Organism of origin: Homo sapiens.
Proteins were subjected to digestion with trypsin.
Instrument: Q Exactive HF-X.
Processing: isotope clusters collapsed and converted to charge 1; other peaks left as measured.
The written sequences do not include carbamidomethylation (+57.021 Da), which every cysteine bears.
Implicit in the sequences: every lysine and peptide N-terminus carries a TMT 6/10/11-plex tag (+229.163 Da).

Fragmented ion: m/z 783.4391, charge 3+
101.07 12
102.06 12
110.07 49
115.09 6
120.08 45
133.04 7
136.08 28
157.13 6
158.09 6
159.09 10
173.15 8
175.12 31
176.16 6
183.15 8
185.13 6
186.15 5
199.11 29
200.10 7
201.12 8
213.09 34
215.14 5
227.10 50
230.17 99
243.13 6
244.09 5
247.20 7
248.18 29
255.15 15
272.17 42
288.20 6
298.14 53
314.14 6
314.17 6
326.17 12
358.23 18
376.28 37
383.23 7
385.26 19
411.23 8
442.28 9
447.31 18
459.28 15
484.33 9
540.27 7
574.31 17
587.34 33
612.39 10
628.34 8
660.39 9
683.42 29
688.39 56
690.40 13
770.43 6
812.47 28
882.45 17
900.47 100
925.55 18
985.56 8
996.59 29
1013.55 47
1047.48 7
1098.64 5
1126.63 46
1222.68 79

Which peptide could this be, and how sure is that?
1) QTQTPDLLPEALEAQVLPR | secure, 99%

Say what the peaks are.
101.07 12 Q immonium
102.06 12 E immonium
110.07 49 unknown
115.09 6 unknown
120.08 45 unknown
133.04 7 unknown
136.08 28 unknown
157.13 6 internal-AL-28
158.09 6 y(1)-17
159.09 10 unknown
173.15 8 unknown
175.12 31 y(1)
176.16 6 unknown
183.15 8 unknown
185.13 6 internal-AL
186.15 5 unknown
199.11 29 internal-TP
200.10 7 internal-AQ
201.12 8 unknown
213.09 34 internal-PD
215.14 5 internal-LE-28
227.10 50 internal-PE
230.17 99 intact tag
243.13 6 internal-LE
244.09 5 unknown
247.20 7 unknown
248.18 29 unknown
255.15 15 y(2)-17
272.17 42 y(2)
288.20 6 unknown
298.14 53 internal-PEA
314.14 6 internal-TPD
314.17 6 internal-EAL
326.17 12 internal-PDL
358.23 18 b(1)
376.28 37 unknown
383.23 7 unknown
385.26 19 y(3)
411.23 8 internal-LPEA
442.28 9 unknown
447.31 18 unknown
459.28 15 b(2)
484.33 9 y(4)
540.27 7 internal-PEALE
574.31 17 unknown
587.34 33 b(3)
612.39 10 y(5)
628.34 8 unknown
660.39 9 a(4)
683.42 29 y(6)
688.39 56 b(4)
690.40 13 unknown
770.43 6 unknown
812.47 28 y(7)
882.45 17 b(6)-18
900.47 100 b(6)
925.55 18 y(8)
985.56 8 a(7)
996.59 29 y(9)
1013.55 47 b(7)
1047.48 7 unknown
1098.64 5 a(8)
1126.63 46 b(8)
1222.68 79 y(11)

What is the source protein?
Cip1-interacting zinc finger protein (CIZ1, Q9ULV3), residues 292 to 310.

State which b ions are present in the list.
b1, b2, b3, b4, b6, b7 and b8.

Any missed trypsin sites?
No site was missed.

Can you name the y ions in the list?
y1, y2, y3, y4, y5, y6, y7, y8, y9 and y11.